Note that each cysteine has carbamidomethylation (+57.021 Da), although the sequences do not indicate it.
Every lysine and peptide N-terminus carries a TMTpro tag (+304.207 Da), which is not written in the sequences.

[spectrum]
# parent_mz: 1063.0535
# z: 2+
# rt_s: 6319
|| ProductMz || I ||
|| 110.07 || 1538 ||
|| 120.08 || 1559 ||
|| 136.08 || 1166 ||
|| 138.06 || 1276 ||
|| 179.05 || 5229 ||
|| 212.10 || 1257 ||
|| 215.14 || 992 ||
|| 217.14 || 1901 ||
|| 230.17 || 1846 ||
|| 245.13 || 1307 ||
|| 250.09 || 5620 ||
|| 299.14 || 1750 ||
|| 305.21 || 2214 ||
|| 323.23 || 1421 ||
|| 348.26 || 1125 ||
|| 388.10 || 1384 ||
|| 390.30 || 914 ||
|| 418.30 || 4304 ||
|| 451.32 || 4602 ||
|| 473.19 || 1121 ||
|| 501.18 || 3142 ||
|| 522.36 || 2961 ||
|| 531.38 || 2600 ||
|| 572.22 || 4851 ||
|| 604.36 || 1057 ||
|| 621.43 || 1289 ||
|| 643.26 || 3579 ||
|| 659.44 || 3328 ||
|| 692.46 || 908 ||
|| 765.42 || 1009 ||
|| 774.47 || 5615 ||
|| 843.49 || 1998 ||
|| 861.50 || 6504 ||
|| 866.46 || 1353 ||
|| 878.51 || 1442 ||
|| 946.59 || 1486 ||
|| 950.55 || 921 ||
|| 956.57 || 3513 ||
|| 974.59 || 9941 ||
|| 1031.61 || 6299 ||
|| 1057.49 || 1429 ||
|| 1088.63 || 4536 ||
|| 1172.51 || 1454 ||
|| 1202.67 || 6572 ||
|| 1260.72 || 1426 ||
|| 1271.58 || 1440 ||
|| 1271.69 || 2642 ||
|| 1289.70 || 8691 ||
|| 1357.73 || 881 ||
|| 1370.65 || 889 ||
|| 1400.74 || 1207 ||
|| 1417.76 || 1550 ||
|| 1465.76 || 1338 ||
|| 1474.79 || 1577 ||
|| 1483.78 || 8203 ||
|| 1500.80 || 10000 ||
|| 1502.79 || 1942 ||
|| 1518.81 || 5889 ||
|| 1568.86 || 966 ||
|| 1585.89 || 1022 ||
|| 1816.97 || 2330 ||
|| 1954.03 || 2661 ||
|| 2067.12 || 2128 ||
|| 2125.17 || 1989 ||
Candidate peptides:
#1 LLQDSLGGNSQTIMIAC (prob. 99%)
PTMs: only the fixed ones
Calculated monoisotopic mass: 2124.0880 Da
Cleavages seen: 14 of 16
Precursor neutral mass: 2124.092 Da
Termini: one end was not made by the enzyme
Order not fixed by the main ion series: I13-I15
Fragment assignments:
y1	179.05
y2	250.09
b1	418.30
b2	531.38
b3	659.44
b4	774.47
b5	861.50
b6	974.59
b7	1031.61
b8	1088.63
b9	1202.67
b10	1289.70
b11	1417.76
b12	1518.81
b5-H2O	843.49
b6-H2O	956.57
b10-H2O	1271.69
b11-NH3	1400.74
b12-H2O	1500.80
a1	390.30
a6	946.59
internal-TI	215.14
internal-IM-CO	217.14
internal-IM	245.13
intact tag	305.21

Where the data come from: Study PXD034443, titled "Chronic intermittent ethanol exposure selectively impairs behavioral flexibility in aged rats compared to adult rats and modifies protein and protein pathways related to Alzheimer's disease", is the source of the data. Source species: Rattus norvegicus. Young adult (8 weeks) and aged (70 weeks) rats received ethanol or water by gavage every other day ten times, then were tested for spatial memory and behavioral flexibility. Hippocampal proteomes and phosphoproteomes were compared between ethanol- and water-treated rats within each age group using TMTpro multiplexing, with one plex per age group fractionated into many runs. The proteins underwent trypsin digestion. Data acquired on Q Exactive HF.